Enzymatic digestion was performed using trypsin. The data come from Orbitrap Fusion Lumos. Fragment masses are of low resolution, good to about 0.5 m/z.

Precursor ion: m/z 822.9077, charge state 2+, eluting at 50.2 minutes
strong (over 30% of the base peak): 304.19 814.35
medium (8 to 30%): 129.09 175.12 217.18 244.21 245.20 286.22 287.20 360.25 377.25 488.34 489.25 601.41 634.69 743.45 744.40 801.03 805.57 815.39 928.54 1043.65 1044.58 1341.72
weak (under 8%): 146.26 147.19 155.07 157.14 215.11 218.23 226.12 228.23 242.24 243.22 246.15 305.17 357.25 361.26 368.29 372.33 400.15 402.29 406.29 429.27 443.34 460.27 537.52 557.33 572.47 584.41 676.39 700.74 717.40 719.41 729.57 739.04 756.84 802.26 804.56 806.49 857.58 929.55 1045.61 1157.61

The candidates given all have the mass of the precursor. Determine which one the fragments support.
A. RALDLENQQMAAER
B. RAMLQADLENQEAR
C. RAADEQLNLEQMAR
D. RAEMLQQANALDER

Candidate D. The b and y ion matches total 6 for A, 6 for B, 7 for C and 16 for D.

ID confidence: firm, 99%
Peak assignments: [(175.12, "y1"), (304.19, "y2"), (717.40, "y6"), (1044.58, "y9"), (1157.61, "y10"), (228.23, "b2"), (357.25, "b3"), (488.34, "b4"), (601.41, "b5"), (729.57, "b6"), (857.58, "b7"), (928.54, "b8"), (1341.72, "b12"), (157.14, "y1-H2O"), (286.22, "y2-H2O"), (287.20, "y2-NH3"), (402.29, "y3-NH3"), (584.41, "b5-NH3"), (129.09, "a1"), (460.27, "a4"), (814.35, "parent-H2O++"), (929.55, "b8 M+1"), (1045.61, "y9 M+1")]